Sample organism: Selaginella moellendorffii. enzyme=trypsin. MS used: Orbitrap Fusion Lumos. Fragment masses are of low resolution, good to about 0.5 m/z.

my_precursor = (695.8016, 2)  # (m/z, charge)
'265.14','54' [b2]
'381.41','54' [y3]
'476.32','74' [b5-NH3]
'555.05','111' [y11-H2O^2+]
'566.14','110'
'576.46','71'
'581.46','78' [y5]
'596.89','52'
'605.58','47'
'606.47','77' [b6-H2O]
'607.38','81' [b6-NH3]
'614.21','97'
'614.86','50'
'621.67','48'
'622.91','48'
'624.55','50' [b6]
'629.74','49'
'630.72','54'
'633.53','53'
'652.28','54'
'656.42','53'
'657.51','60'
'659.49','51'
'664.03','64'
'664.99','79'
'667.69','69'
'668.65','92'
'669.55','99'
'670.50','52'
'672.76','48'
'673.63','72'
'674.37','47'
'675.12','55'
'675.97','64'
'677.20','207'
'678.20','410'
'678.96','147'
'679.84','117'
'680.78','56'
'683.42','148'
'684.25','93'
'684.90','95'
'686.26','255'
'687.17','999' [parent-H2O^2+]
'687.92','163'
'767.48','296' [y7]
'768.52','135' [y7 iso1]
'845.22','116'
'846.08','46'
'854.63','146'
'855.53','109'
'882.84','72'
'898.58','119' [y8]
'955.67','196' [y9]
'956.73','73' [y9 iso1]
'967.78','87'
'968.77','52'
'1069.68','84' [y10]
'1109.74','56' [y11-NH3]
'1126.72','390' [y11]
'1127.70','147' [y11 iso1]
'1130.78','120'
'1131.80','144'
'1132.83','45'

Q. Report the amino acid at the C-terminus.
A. Lysine, symbol K.

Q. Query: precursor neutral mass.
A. In daltons, 1389.589, from (m/z − 1.00728) × 2.

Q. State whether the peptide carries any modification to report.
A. No, there is none to report.

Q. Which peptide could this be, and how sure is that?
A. YTGNGMADEAAYK [99%]